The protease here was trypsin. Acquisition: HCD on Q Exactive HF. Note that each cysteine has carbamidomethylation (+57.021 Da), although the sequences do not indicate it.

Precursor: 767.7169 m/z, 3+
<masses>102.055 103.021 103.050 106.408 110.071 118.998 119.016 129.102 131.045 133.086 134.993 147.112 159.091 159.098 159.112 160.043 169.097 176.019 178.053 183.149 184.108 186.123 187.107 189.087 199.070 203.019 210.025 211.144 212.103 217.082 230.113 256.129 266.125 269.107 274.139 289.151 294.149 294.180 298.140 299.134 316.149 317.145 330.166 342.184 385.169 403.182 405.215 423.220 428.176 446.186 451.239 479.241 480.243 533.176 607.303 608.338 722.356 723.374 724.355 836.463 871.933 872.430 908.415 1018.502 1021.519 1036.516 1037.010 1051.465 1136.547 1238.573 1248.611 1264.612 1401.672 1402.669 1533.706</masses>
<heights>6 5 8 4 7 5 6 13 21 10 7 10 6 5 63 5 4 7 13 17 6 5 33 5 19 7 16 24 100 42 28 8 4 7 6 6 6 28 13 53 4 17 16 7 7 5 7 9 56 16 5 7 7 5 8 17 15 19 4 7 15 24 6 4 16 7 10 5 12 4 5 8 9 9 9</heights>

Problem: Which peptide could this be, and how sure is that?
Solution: [+43.0058]-SVSELPIMHQDWLNGKEFK
Probability: 90%

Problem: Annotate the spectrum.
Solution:
Imm-E 102.055
a1 103.050
Imm-H 110.071
y1-H2O 129.102
b1 131.045
y1 147.112
Imm-W 159.091
int VS-CO 159.112
int VS-H2O 169.097
int LP-CO 183.149
int GK 186.123
int VS 187.107
int SE-CO 189.087
int SE-H2O 199.070
int LP 211.144
b2-H2O 212.103
int SE 217.082
b2 230.113
int HQ 266.125
int MH 269.107
a3 289.151
y2 294.180
int VSE-H2O 298.140
b3-H2O 299.134
int VSE 316.149
b3 317.145
int SEL 330.166
int PIM 342.184
y3-H2O 405.215
y3 423.220
b4-H2O 428.176
b4 446.186
int PIMH 479.241
int PIMHQ 607.303
y5 608.338
y14++ 871.933
y14++ 13C 872.430
y17++ 1036.516
y17++ 13C 1037.010

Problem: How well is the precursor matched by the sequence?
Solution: Calc. m/z 767.7159, error +1.3 ppm.

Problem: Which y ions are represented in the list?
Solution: y1, y2, y3, y5, y14 and y17.

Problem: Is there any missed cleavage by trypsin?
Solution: Missed cleavages: 1; C-terminal to K16.